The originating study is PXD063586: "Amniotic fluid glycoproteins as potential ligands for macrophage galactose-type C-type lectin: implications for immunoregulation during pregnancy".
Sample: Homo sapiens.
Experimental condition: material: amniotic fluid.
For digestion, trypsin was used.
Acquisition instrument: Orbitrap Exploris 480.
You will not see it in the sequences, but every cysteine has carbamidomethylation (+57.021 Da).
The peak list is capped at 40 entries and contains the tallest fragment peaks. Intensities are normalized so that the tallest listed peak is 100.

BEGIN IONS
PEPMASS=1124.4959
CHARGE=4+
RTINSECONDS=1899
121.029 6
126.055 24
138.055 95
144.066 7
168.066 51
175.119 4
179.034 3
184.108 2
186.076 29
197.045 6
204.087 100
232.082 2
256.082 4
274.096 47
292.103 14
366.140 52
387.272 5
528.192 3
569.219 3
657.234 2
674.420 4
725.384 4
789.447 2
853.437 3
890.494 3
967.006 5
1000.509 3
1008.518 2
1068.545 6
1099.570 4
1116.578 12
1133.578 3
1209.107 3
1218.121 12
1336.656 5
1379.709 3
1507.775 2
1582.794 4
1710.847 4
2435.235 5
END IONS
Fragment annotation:
175.119  y1
387.272  y3
674.420  y6
789.447  y7
890.494  y8
1133.578  y10
1379.709  y12
1507.775  y13
967.006  y17^2
725.384  b7
853.437  b8
1000.509  b9
1099.570  b10
138.055  oxonium HexNAc fragment
144.066  oxonium HexNAc fragment
168.066  oxonium HexNAc-2H2O
186.076  oxonium HexNAc-H2O
204.087  oxonium HexNAc
292.103  oxonium NeuAc
366.140  oxonium HexHexNAc
528.192  oxonium Hex2HexNAc
657.234  oxonium HexHexNAcNeuAc
1116.578  Y0^2
1218.121  Y1^2
2435.235  Y1
Candidate peptides:
  LDAPTNLQFVNETDSTVLVR plus an N-glycan near 2263 Da; its composition is open (fairly high, 90%)
Neutral mass: 4493.954 Da